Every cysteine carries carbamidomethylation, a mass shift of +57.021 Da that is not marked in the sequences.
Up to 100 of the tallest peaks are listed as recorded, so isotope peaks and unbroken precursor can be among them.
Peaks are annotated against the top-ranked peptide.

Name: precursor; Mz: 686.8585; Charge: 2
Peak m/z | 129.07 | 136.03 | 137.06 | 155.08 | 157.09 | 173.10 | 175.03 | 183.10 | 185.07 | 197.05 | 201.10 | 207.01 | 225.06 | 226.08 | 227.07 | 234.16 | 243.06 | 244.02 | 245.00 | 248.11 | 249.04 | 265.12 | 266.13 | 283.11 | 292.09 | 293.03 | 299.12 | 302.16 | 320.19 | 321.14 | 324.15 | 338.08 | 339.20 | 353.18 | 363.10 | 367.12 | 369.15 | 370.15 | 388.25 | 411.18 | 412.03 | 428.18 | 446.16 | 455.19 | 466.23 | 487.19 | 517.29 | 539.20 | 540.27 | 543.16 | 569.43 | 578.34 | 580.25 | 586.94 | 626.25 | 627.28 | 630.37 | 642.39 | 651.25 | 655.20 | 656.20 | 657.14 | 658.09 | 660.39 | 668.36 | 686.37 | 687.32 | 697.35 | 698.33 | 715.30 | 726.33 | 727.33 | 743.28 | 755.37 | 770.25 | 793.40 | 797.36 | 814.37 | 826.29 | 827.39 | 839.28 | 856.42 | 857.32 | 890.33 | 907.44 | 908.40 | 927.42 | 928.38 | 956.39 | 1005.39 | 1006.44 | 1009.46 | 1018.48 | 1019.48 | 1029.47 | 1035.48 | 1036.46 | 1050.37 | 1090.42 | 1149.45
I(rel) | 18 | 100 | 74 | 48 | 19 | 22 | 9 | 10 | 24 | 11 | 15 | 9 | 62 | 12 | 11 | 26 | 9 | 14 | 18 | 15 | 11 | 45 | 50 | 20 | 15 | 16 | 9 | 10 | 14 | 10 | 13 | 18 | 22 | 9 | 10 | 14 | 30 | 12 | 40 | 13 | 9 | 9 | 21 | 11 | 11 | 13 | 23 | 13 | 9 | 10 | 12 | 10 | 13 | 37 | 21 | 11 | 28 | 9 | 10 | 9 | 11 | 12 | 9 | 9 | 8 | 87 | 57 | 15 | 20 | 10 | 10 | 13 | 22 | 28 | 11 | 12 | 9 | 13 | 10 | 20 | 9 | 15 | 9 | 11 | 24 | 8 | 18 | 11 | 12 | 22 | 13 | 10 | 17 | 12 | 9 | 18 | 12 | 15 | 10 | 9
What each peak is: y1 +K(+8) at 155.08, y2 +Q at 283.11, y3 +Y at 446.16, y4 +A at 517.29, y5 +I at 630.37, y6 +Y at 793.40, y7 +N at 907.44, y8 +Q at 1035.48, y9(2+) +H at 586.94, b2 +IS at 201.10, b3 +H at 338.08, b4 +Q at 466.23, b5 +N at 580.25, b6 +Y at 743.28, b7 +I at 856.42, b8 +A at 927.42, b9 +Y at 1090.42, y2-H2O at 265.12, y2-NH3 at 266.13, y3-H2O at 428.18, y8-NH3 at 1018.48, b2-H2O at 183.10, b3-H2O at 320.19, b6-NH3 at 726.33, a2 at 173.10, imm Y at 136.03, b7+i at 857.32, y7+i at 908.40, b8+i at 928.38, y8-NH3+i at 1019.48, y8+i at 1036.46
Candidate: ISHQNYIAYQK(+8) (99%)
Mods: a heavy SILAC label on K11
Molecular formula: C56[13C]6H93N15[15N]2O18
Matched intensity: 37%
Bonds covered: 9 of 10
Source protein: Ubiquitin carboxyl-terminal hydrolase 48 (USP48, Q86UV5)
Location: 919-929
Neutral mass: 1371.702 Da
Residues the ladder does not order: I1-S2

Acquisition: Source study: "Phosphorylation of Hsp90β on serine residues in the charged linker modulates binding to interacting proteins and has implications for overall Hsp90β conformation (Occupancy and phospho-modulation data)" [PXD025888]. Source organism: Homo sapiens. The instrument used was Orbitrap Fusion. Fragment masses are of low resolution, good to about 0.5 m/z.